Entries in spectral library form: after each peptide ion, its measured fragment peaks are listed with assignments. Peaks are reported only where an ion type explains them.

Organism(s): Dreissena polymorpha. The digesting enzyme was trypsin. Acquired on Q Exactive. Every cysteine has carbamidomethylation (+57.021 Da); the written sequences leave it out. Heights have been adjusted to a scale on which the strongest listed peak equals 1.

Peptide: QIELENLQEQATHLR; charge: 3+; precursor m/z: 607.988
175.119 [0.632] y1
214.153 [0.480] a2
215.138 [0.338] int. IE-28
225.123 [0.444] b2-17
242.149 [0.238] b2
243.133 [0.255] int. IE
244.093 [0.201] int. EN
288.203 [0.282] y2
354.163 [0.255] b3-17
357.176 [0.177] int. LEN
425.263 [0.331] y3
466.267 [0.159] b4-18
483.244 [0.220] y8-17^2
526.309 [0.439] y4
595.309 [0.220] b5-18
597.349 [0.613] y5
708.376 [0.160] y6-17
709.352 [0.661] b6-18
725.406 [0.743] y6
822.439 [0.195] b7-18
837.425 [0.161] y7-17
854.447 [1.000] y7
965.482 [0.283] y8-17
982.507 [0.656] y8
1095.593 [0.174] y9
Match confidence: 0.99

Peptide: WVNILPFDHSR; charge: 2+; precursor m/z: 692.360
110.072 [0.168] immonium H
120.081 [0.716] immonium F
159.091 [0.471] immonium W
175.119 [0.320] y1
200.139 [0.187] int. NI-28
225.099 [0.145] int. HS
228.134 [0.146] int. NI
258.160 [0.500] a2
286.155 [0.232] b2
399.208 [0.433] y3
400.198 [0.399] b3
741.338 [0.105] y6-17
758.357 [1.000] y6
871.443 [0.383] y7
1098.567 [0.431] y9
Match confidence: 0.99

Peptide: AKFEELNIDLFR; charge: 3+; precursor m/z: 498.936
120.081 [0.374] immonium F
158.092 [0.076] y1-17
175.119 [0.376] y1
183.112 [0.111] b2-17
200.139 [0.207] b2
201.123 [0.103] int. ID-28
228.134 [0.071] int. LN
229.118 [0.078] int. ID
249.122 [0.073] int. FE-28
277.118 [0.157] int. FE
305.160 [0.197] y2-17
322.186 [0.249] y2
329.196 [0.025] b3-18
347.206 [0.036] b3
406.160 [0.156] int. FEE
435.270 [0.783] y3
458.241 [0.029] b4-18
476.251 [0.069] b4
533.270 [0.036] y4-17
550.298 [1.000] y4
587.282 [0.076] b5-18
605.293 [0.151] b5
663.381 [0.248] y5
700.357 [0.064] b6-18
718.379 [0.083] b6
760.397 [0.068] y6-17
777.426 [0.179] y6
815.402 [0.068] b7-17
832.422 [0.105] b7
Match confidence: 0.98